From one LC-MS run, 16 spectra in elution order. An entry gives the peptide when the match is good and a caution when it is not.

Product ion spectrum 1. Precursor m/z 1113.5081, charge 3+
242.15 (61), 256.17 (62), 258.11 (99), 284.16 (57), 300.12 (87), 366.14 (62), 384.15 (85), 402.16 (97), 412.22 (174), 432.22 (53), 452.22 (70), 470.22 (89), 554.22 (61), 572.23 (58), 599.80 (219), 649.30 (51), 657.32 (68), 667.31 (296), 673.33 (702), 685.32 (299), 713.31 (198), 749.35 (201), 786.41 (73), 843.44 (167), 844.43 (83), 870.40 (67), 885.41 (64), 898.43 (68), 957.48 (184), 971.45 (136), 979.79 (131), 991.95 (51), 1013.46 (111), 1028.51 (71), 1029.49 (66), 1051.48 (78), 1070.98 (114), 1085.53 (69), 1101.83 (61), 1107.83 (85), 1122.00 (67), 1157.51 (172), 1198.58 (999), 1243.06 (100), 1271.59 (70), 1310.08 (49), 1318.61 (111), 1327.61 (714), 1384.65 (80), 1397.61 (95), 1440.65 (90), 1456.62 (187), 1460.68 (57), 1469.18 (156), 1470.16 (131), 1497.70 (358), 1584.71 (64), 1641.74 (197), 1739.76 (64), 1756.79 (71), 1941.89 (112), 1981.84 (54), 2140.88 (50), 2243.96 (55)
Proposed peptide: GEAGSP(ox)GIP(ox)GP(ox)KGEDGKDGSP(ox)GEP(ox)GANGLP(ox)GAAGER 0.75
Fragment matches:
ion	m/z
internal P(ox)K	242.15
b3	258.11
internal P(ox)GI	284.16
internal P(ox)GE	300.12
b5-H2O	384.15
b5	402.16
internal P(ox)GP(ox)K	412.22
y4	432.22
b7-H2O	554.22
b7	572.23
y13++	599.80
a8	657.32
b8-H2O	667.31
y7	673.33
b8	685.32
y16++	749.35
y8	786.41
y9	843.44
y10	957.48
y21++	971.45
y11	1028.51
y34+++	1051.48
b23++	1070.98
y12	1085.53
parent-NH3+++	1107.83
y24++	1122.00
y13	1198.58
y15	1384.65
b15	1397.61
y31-NH3++	1460.68
y31++	1469.18
y16	1497.70
y17	1584.71
y18	1641.74
y19-NH3	1739.76
y19	1756.79
y21	1941.89

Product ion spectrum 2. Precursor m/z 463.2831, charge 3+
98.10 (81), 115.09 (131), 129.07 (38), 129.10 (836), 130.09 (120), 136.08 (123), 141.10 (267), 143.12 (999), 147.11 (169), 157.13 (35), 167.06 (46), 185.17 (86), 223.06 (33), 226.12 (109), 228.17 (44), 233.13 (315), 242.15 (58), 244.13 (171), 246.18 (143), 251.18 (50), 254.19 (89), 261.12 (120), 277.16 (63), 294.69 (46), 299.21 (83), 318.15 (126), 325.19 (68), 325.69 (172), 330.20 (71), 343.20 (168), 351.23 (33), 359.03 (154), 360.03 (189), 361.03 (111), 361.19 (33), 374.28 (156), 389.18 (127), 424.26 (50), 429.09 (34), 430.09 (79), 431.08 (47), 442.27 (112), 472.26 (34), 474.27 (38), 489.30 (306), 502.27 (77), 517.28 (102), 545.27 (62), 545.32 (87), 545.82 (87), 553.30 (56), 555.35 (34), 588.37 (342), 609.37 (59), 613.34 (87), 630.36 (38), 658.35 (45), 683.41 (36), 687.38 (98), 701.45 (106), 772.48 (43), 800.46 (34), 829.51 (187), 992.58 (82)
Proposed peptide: (cam)-LKPYGALVDKVK 0.90
Modified residues: carbamidomethylation on the N-terminus | Chemical formula: C65H110N16O17
Fragment matches:
ion	m/z
internal GA	129.07
y1-H2O	129.10
y1-NH3	130.09
imm. Y	136.08
b2-H2O++	141.10
a1	143.12
y1	147.11
y2-H2O	228.17
internal PY-CO	233.13
internal GAL	242.15
internal DK	244.13
y2	246.18
internal PY	261.12
y5++	294.69
b2	299.21
internal PYG	318.15
internal VDK	343.20
y6++	351.23
y3	374.28
internal PYGA	389.18
internal VDKV	442.27
y4	489.30
internal PYGAL	502.27
y10++	545.32
y10++ isotope	545.82
y5	588.37
y11++	609.37
b6	687.38
y6	701.45
b7	800.46
y8	829.51
y9	992.58

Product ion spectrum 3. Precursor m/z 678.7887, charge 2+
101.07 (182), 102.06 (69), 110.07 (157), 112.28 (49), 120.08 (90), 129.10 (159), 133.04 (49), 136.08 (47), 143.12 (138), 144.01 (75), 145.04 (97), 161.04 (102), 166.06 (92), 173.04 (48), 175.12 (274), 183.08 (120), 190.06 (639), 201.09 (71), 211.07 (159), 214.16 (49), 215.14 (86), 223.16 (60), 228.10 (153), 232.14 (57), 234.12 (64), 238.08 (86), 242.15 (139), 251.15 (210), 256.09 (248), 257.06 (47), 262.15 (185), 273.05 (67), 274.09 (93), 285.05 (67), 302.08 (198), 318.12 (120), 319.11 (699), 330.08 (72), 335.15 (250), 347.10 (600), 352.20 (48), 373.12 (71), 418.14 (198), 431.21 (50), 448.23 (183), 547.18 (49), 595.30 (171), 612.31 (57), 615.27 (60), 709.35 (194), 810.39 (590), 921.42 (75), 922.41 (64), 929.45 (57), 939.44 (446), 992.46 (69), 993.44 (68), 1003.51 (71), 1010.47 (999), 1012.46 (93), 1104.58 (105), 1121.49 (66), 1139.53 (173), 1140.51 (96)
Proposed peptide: (cam)-C(cam)EAETNFIC(cam)R 0.75
Fragment matches:
ion	m/z
imm. E	102.06
imm. F	120.08
imm. C(cam)	133.04
y1	175.12
internal EA-H2O	183.08
a1	190.06
internal EA	201.09
y2-NH3	318.12
a2	319.11
y2	335.15
b2	347.10
b3	418.14
y3-NH3	431.21
y3	448.23
b4	547.18
y4	595.30
y5	709.35
y6	810.39
y7-H2O	921.42
y7-NH3	922.41
y7	939.44
y8-H2O	992.46
y8-NH3	993.44
y8	1010.47
y9	1139.53

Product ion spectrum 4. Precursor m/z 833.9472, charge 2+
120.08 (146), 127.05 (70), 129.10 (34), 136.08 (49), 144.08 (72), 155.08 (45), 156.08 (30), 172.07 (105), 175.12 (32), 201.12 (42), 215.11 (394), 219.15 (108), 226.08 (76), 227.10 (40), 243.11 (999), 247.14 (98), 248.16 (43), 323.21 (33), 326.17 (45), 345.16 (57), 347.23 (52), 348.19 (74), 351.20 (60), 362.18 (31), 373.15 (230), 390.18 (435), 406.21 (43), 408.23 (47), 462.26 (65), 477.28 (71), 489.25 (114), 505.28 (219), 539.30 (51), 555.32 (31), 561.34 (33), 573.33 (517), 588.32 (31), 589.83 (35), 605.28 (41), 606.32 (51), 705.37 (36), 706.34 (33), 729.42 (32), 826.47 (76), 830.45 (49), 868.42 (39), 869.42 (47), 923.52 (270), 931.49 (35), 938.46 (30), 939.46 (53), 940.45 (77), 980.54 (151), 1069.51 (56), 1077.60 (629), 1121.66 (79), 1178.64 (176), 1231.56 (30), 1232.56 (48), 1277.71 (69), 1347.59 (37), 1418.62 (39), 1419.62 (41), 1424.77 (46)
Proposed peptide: (cam)-NAFVTPGPPGVPEVTK 0.85
Modified residues: carbamidomethylation on the N-terminus | Chemical formula: C76H119N19O23
Fragment matches:
ion	m/z
imm. F	120.08
y1-H2O	129.10
a1	144.08
internal PG	155.08
b1	172.07
internal VT	201.12
a2	215.11
internal FV-CO	219.15
b2-NH3	226.08
internal PE	227.10
b2	243.11
internal FV	247.14
y2	248.16
internal VPE	326.17
y3	347.23
internal FVT	348.19
internal PPGV	351.20
a3	362.18
b3-NH3	373.15
b3	390.18
internal PGPPG	406.21
y9++	462.26
b4	489.25
internal PGPPGV	505.28
y11++	539.30
y5-H2O	555.32
y5	573.33
y12++	589.83
y7	729.42
y8	826.47
y9	923.52
y10	980.54
y11	1077.60
y12	1178.64
y13	1277.71
y14	1424.77

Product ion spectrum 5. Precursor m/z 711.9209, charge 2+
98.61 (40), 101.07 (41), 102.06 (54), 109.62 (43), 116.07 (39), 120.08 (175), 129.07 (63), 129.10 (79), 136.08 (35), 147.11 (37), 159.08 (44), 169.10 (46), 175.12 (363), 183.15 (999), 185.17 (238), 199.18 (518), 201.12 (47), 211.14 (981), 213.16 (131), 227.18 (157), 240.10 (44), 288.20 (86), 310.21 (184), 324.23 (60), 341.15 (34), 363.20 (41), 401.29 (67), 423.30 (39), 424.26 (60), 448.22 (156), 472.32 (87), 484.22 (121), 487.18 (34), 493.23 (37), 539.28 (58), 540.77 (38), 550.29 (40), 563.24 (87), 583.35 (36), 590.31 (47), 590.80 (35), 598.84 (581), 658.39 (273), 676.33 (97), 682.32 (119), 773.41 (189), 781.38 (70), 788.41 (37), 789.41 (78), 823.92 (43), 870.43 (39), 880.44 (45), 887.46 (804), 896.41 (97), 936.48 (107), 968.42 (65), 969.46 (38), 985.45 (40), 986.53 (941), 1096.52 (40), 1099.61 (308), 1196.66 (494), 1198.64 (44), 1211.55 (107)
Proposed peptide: LLPLVNDE(cam)ALIR 0.75
Fragment matches:
ion	m/z
y1	175.12
internal LP-CO	183.15
internal LV-CO	185.17
a2	199.18
internal LP	211.14
internal LV	213.16
b2	227.18
y2	288.20
internal PLV	310.21
b3	324.23
y3	401.29
internal LPLV	423.30
internal PLVN	424.26
y4	472.32
internal NDE(cam)A	487.18
internal PLVND	539.28
y10++	598.84
y5	658.39
y6	773.41
y7-NH3	870.43
y7	887.46
y8	986.53
y9	1099.61
y10	1196.66

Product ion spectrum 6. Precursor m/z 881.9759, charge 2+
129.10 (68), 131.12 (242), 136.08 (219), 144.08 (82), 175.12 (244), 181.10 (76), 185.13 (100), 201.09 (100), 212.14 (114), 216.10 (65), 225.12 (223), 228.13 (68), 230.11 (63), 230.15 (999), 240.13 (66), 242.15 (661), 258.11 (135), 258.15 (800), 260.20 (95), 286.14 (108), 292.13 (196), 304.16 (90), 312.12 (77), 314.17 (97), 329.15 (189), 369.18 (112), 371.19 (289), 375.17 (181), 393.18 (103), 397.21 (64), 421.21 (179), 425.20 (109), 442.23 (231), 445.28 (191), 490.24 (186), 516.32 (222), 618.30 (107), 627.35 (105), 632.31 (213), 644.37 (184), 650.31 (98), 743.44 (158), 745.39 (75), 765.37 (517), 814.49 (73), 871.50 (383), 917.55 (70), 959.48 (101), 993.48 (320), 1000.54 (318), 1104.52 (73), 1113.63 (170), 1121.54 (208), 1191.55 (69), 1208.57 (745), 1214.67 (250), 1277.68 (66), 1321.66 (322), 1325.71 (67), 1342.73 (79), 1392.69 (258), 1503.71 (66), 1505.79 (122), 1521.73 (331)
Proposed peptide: (cam)-SIYQTLEGAVQAGQLK 0.65
Fragment matches:
ion	m/z
y1-H2O	129.10
imm. Y	136.08
internal VQ	228.13
internal QT	230.11
a2	230.15
b2-H2O	240.13
internal QL	242.15
internal EGA	258.11
b2	258.15
y2	260.20
internal YQ	292.13
internal LEGA	371.19
internal YQT-H2O	375.17
internal YQT	393.18
b3	421.21
y4	445.28
y5	516.32
y6-NH3	627.35
b5-H2O	632.31
y6	644.37
b5	650.31
y7	743.44
b6-H2O	745.39
y8	814.49
y9	871.50
y10	1000.54
y11	1113.63
y12	1214.67
y13-NH3	1325.71
y13	1342.73
y14	1505.79

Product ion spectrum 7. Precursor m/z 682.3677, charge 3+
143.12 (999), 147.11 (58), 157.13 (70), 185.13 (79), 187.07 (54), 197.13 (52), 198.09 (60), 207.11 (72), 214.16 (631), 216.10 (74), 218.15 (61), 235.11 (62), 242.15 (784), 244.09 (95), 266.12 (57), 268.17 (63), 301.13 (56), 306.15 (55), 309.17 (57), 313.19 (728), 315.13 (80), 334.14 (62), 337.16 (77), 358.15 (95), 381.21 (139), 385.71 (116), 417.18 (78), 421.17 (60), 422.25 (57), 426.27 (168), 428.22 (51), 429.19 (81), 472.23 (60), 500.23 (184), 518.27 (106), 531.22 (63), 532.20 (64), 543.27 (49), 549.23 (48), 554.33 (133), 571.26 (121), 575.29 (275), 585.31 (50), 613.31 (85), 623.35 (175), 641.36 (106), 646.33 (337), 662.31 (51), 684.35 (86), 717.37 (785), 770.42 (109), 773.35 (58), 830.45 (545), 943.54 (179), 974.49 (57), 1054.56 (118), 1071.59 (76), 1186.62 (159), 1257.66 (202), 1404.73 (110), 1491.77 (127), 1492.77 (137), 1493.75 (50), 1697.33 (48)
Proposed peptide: (cam)-IAALQSFADQLIAAGHYAK 0.75
Fragment matches:
ion	m/z
a1	143.12
y1	147.11
internal AL-CO	157.13
internal AL	185.13
internal AD	187.07
internal QS-H2O	198.09
internal SF-CO	207.11
a2	214.16
internal QS	216.10
y2	218.15
internal SF	235.11
b2	242.15
internal DQ	244.09
internal AGH	266.12
internal HY	301.13
internal SFA	306.15
b3	313.19
internal ADQ	315.13
internal FAD	334.14
internal AAGH	337.16
internal GHY	358.15
y3	381.21
internal SFAD	421.17
b4	426.27
internal ADQL	428.22
internal AGHY	429.19
y4	518.27
b5	554.33
y5	575.29
b6-H2O	623.35
b6	641.36
y6	646.33
y7	717.37
b7-H2O	770.42
y8	830.45
y9	943.54
b9	974.49
y10-NH3	1054.56
y10	1071.59
y11	1186.62
y12	1257.66
y13	1404.73
y14	1491.77
y14 isotope	1492.77

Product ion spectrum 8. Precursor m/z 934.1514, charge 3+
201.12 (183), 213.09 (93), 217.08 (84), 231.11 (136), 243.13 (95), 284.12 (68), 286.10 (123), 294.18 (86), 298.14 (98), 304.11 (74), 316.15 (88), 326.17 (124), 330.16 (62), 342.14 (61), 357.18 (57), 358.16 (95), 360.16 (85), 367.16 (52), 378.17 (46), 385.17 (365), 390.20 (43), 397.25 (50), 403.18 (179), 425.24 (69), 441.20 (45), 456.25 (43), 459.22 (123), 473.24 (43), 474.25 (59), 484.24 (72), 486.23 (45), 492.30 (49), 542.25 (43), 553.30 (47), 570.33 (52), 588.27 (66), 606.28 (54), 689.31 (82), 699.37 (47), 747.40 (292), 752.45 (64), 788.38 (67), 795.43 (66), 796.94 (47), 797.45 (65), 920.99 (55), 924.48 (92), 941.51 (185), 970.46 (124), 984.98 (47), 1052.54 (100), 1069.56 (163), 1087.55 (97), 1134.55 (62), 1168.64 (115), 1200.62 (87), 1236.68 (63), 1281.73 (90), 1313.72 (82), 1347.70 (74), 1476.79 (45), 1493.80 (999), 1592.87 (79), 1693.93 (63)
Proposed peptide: VTDSVTDLEFTVPDLVQGK(cam)EYLFK 0.70
Fragment matches:
ion	m/z
b2	201.12
internal PD	213.09
internal TD	217.08
internal LE	243.13
internal TDS-H2O	286.10
y2	294.18
b3-H2O	298.14
internal TDS	304.11
b3	316.15
internal PDL	326.17
internal TDL	330.16
internal DLE	358.16
internal EFT-H2O	360.16
internal EFT	378.17
b4-H2O	385.17
internal LEF	390.20
b4	403.18
internal VPDL	425.24
internal DLVQ	456.25
b5-H2O	484.24
y4-NH3	553.30
y4	570.33
y5	699.37
y12++	747.40
y13++	796.94
y13++ isotope	797.45
y15++	920.99
y7-NH3	924.48
y7	941.51
y8-NH3	1052.54
y8	1069.56
y9	1168.64
y10	1281.73
y12-NH3	1476.79
y12	1493.80
y13	1592.87
y14	1693.93

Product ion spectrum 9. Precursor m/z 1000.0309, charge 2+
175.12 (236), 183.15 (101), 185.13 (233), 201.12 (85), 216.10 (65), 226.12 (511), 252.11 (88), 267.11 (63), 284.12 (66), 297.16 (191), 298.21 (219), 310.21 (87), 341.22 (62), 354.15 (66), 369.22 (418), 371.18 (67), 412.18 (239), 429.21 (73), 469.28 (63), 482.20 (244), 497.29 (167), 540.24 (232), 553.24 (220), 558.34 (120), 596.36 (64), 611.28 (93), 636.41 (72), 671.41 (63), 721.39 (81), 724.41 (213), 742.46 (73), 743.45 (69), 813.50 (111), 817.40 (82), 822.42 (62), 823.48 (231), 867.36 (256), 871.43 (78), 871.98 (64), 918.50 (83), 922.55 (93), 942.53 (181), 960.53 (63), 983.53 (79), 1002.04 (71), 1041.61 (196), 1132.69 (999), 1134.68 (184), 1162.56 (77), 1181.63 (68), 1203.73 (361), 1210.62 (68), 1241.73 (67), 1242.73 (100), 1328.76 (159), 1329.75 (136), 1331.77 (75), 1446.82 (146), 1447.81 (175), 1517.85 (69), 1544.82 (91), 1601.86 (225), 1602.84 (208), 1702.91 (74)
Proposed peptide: C(cam)LPQ(-nh3)ADQAPLVVQVQPPR 0.70
Fragment matches:
ion	m/z
y1	175.12
internal QP	226.12
internal QAP	297.16
internal PLV	310.21
y3	369.22
b3	371.18
internal DQAP	412.18
b4	482.20
y4	497.29
b5	553.24
y10-NH3++	558.34
y5	596.36
internal PLVVQV	636.41
y6	724.41
y7	823.48
b8	867.36
y8	922.55
y10	1132.69
y11	1203.73
y12	1331.77
y13	1446.82
y13 isotope	1447.81
y14	1517.85

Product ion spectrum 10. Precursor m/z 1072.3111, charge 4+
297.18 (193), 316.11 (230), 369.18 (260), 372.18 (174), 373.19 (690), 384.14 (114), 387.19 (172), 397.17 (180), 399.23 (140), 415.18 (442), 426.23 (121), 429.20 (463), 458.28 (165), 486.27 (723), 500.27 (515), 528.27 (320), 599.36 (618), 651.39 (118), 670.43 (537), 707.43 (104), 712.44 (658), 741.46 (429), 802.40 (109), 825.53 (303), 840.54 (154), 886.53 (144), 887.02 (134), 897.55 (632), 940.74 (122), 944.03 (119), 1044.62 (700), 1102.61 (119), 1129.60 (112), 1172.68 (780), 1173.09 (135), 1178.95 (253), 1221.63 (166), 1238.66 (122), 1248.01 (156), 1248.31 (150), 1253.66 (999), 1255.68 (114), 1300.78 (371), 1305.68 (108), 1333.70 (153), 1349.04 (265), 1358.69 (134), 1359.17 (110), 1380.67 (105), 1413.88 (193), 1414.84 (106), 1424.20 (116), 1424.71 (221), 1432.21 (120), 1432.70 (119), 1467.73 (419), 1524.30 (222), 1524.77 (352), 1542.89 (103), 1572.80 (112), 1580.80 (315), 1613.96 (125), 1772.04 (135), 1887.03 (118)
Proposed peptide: IEEGVPQFLILISSGKS(fo)DDEVDDSAAELKQFGVAPLTIAR 0.30; or IEEGVPQFLILISS(fo)GKSDDEVDDSAAELKQFGVAPLTIAR 0.30; or IEEGVPQFLILIS(fo)SGKSDDEVDDSAAELKQFGVAPLTIAR 0.20; or IEEGVPQFLILISSGKSDDEVDDS(fo)AAELKQFGVAPLTIAR 0.05
These differ only in where the modification sits.
Fragment matches (top candidate):
ion	m/z
internal EEG	316.11
b3	372.18
internal PQF	373.19
internal EEGV	415.18
b4	429.20
internal PQFL	486.27
a5	500.27
b5	528.27
internal PQFLI	599.36
y6	670.43
y13++	707.43
internal PQFLIL	712.44
y7	741.46
y8	840.54
y9	897.55
y18++	944.03
y10	1044.62
y32+++	1129.60
y11	1172.68
y22++	1173.09
y23-H2O++	1221.63
y35+++	1253.66
y12	1300.78
y37+++	1305.68
y26++	1380.67
y13	1413.88
y27++	1424.20
y27++ isotope	1424.71
y28++	1467.73
y14	1542.89
y30++	1580.80
y15	1613.96
y18	1887.03

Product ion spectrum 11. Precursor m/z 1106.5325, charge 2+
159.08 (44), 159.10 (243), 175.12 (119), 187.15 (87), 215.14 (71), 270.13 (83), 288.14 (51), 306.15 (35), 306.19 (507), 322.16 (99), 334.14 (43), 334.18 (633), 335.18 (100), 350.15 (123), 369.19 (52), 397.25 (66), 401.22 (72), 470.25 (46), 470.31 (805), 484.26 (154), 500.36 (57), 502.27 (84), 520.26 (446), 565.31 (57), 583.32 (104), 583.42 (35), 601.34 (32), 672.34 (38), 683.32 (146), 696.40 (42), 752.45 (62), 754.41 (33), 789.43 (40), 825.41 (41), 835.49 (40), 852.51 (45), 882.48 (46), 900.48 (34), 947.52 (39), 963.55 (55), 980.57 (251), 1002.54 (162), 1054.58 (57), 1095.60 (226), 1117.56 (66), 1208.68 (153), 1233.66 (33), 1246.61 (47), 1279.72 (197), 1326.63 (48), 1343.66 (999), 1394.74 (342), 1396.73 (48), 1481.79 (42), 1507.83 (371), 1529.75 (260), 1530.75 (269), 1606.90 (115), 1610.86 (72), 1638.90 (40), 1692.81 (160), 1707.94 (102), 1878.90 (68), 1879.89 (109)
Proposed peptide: (cam)-IYWYWPEDNVC(cam)ELVIR 0.70
Fragment matches:
ion	m/z
b3	520.26
y11++	672.34
b4	683.32
y6	789.43
y8	1002.54
y9	1117.56
y10	1246.61
y11-NH3	1326.63
y11	1343.66
y12	1529.75
y12 isotope	1530.75
y13	1692.81
y14	1878.90
y14 isotope	1879.89

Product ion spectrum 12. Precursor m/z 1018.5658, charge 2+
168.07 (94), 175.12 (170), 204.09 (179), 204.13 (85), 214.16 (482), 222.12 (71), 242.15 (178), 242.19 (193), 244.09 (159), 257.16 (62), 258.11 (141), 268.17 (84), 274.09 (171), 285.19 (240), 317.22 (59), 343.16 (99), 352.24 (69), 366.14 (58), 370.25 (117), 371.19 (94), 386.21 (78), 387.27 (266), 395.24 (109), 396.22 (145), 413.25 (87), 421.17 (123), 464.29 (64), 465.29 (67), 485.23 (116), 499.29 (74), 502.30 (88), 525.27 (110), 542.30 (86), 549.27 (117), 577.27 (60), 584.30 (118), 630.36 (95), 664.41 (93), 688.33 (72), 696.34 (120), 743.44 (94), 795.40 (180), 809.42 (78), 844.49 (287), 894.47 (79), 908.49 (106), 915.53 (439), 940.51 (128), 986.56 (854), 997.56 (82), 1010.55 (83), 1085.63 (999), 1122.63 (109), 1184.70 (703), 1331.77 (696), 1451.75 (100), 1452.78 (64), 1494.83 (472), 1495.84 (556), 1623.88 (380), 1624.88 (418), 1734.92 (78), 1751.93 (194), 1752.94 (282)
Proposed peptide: (carb)-LKQEYFVVAATLQDVIR 0.90
Modified residues: carbamylation on the N-terminus | Chemical formula: C93H150N24O27
Fragment matches:
ion	m/z
y1	175.12
internal LQ-CO	214.16
internal LQ	242.15
internal QD	244.09
internal KQ	257.16
internal QE	258.11
b2-NH3	268.17
b2	285.19
internal QDV	343.16
y3-NH3	370.25
internal KQE	386.21
y3	387.27
b3-H2O	395.24
b3-NH3	396.22
b3	413.25
internal QEY	421.17
y4	502.30
b4-NH3	525.27
b4	542.30
internal KQEY	549.27
y5	630.36
b5-NH3	688.33
y6	743.44
y7	844.49
y8	915.53
y16++	940.51
y9	986.56
y10	1085.63
y11	1184.70
y12	1331.77
y13	1494.83
y13 isotope	1495.84
y14	1623.88
y14 isotope	1624.88
y15-NH3	1734.92
y15	1751.93
y15 isotope	1752.94

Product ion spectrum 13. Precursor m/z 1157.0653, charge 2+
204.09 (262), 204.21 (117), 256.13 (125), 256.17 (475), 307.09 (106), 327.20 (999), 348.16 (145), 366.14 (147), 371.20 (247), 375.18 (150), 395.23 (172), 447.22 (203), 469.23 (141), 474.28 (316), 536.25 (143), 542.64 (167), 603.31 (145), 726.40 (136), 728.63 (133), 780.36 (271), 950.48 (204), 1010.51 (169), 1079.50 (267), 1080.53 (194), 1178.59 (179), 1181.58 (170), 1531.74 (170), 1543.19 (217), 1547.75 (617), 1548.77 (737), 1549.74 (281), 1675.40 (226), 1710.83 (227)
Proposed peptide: (carb)-LVAFEYPSNAVEAVTQDNFR 0.40
Fragment matches:
ion	m/z
b2	256.17
b3	327.20
internal AFE	348.16
internal AVEA	371.20
internal VAFE	447.22
b4	474.28
b5	603.31
y6	780.36
y8	950.48
y9	1079.50
y10	1178.59
y14	1547.75
y14 isotope	1548.77
y15	1710.83

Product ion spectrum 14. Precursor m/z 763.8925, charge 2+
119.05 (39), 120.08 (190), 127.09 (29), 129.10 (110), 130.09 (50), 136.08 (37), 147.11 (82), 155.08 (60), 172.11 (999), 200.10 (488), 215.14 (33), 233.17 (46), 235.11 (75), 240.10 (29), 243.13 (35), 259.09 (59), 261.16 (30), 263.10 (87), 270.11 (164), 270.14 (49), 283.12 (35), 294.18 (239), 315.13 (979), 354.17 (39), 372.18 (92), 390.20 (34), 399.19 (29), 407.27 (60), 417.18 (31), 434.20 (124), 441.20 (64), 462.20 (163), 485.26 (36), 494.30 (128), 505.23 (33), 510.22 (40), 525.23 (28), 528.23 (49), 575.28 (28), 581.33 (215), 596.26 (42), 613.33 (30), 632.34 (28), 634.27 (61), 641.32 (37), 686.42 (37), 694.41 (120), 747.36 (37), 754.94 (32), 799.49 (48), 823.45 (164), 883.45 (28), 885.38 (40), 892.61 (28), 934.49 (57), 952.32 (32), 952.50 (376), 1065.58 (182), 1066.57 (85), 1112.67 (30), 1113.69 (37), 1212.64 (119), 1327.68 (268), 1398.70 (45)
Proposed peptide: (cam)-AADFIEELSSLFK 0.70
Fragment matches:
ion	m/z
imm. F	120.08
y1-H2O	129.10
y1-NH3	130.09
y1	147.11
a2	172.11
b2	200.10
internal IE-CO	215.14
internal FI-CO	233.17
internal DF-CO	235.11
internal IE	243.13
internal EE	259.09
internal FI	261.16
internal DF	263.10
y2	294.18
b3	315.13
internal IEE-H2O	354.17
internal IEE	372.18
y3	407.27
a4	434.20
b4	462.20
internal IEEL	485.26
y4	494.30
internal DFIE	505.23
b5	575.28
y5	581.33
y6	694.41
y7	823.45
y8-H2O	934.49
y8	952.50
y9	1065.58
y10	1212.64
y11	1327.68

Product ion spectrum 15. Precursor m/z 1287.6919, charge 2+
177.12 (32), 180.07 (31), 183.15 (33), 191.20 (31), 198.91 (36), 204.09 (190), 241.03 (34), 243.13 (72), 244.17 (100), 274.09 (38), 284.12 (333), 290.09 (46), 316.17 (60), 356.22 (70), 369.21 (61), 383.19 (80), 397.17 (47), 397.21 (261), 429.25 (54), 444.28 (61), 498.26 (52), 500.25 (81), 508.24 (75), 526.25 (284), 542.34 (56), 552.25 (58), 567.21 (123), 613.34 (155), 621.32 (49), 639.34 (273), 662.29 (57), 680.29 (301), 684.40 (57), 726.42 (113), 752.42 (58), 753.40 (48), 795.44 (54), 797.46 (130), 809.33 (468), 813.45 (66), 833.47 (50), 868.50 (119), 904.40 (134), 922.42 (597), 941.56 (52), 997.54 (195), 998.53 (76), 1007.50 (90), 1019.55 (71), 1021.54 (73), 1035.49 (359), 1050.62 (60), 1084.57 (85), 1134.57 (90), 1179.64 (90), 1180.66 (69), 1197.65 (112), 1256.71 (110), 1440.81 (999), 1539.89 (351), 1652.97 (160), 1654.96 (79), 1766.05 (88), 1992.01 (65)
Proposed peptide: N(-nh3)ADPGELELIVPSPAFILAAESLPK 0.35
Fragment matches:
ion	m/z
internal EL	243.13
y2	244.17
internal ADP	284.12
internal PAF	316.17
internal LEL	356.22
internal PGEL	397.21
internal PAFI	429.25
y4	444.28
internal PSPAF	500.25
internal PGELE	526.25
b6	567.21
internal PGELEL	639.34
b7-H2O	662.29
b7	680.29
b8	809.33
b9-H2O	904.40
b9	922.42
y9	941.56
a10	1007.50
b10	1035.49
b11	1134.57
y14	1440.81
y15	1539.89
y16	1652.97
y17	1766.05

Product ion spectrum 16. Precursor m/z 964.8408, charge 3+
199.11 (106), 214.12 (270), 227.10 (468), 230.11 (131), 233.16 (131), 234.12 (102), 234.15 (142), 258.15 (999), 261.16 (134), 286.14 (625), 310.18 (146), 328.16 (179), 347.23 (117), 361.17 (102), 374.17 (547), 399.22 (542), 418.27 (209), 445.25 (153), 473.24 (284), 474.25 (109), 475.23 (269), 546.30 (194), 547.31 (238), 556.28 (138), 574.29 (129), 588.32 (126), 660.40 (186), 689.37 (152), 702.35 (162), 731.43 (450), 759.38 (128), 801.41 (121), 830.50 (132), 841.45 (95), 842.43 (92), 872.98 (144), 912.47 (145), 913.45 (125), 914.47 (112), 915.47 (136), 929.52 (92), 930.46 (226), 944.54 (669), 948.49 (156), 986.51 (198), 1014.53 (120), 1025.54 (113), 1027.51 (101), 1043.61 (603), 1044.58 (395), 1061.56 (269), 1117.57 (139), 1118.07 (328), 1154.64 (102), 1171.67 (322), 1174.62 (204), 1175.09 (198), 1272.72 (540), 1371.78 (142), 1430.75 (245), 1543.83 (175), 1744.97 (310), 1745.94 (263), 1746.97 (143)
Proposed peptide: (cam)-DILFLFDGSGNLLGQFSAVRDFLYK 0.30
Fragment matches:
ion	m/z
a2	258.15
b2	286.14
y2	310.18
b3	399.22
b4	546.30
y18++	986.51
y20++	1117.57
y20++ isotope	1118.07
y12	1430.75
y13	1543.83

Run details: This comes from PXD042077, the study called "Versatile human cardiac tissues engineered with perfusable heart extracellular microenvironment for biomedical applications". This sample is of Sus scrofa domesticus origin. The sample: material: decellularized heart extracellular matrix hydrogel. Proteolytic enzyme: trypsin. Acquisition: HCD on Q Exactive HF.